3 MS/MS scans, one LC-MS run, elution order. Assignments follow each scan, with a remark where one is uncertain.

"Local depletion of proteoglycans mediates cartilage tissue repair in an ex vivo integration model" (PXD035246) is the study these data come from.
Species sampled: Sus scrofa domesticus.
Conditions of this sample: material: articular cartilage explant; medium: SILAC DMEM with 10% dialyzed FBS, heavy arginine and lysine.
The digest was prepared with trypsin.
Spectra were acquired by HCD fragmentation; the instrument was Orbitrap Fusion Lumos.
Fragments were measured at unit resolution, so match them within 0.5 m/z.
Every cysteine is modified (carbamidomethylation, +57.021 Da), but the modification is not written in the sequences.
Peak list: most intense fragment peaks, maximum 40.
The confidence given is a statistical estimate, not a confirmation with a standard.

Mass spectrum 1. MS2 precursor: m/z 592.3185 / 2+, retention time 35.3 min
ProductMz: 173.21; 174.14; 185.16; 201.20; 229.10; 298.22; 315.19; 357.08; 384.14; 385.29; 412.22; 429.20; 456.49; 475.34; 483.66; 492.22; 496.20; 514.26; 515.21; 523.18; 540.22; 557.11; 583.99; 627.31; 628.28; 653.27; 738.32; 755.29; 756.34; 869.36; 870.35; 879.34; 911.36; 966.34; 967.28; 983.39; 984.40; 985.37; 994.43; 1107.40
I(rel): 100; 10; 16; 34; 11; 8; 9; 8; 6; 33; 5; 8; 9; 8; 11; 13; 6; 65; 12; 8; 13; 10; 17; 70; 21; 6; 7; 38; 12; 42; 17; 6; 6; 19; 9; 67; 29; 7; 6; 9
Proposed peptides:
- SLNNQIESIR[+10.0083] (firm)
Peak labels: 173.21 is a2+, 185.16 is y1+, 201.20 is b2+, 315.19 is b3+, 385.29 is y3+, 412.22 is b4-NH3+, 429.20 is b4+, 492.22 is y8++, 496.20 is y4-H2O+, 514.26 is y4+, 515.21 is y4+ M+1, 540.22 is b5-NH3+, 557.11 is b5+, 627.31 is y5+, 628.28 is y5+ M+1, 653.27 is b6-NH3+, 738.32 is y6-NH3+, 755.29 is y6+, 756.34 is y6+ M+1, 869.36 is y7+, 870.35 is y7+ M+1, 966.34 is y8-NH3+, 967.28 is y8-NH3+ M+1, 983.39 is y8+, 984.40 is y8+ M+1

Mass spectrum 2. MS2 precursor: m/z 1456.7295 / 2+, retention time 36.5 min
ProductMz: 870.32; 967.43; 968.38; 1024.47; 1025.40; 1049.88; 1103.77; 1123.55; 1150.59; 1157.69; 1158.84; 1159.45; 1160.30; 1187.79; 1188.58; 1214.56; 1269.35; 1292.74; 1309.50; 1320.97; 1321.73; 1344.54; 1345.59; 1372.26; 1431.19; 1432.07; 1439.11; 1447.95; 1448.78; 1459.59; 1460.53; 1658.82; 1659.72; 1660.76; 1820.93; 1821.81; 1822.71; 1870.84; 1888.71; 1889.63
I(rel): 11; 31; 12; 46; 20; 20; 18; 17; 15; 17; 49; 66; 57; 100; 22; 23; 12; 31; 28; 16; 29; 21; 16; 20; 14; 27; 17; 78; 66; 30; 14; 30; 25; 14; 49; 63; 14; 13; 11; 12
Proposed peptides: unknown

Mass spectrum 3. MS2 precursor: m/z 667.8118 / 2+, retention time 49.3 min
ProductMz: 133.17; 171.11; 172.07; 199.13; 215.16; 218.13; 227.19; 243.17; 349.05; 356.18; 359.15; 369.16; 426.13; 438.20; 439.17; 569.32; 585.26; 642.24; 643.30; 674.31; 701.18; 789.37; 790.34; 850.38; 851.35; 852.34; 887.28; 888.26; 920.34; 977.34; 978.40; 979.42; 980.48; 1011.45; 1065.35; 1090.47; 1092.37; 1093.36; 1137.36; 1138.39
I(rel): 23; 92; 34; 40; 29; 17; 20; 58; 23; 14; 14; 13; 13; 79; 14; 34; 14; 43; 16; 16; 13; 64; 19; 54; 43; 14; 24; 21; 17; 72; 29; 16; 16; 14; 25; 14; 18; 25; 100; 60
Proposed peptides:
- GNLYWTDWNR[+10.0083] (tentative)
Peak labels: 701.18 is y5+, 850.38 is b7+, 887.28 is y6+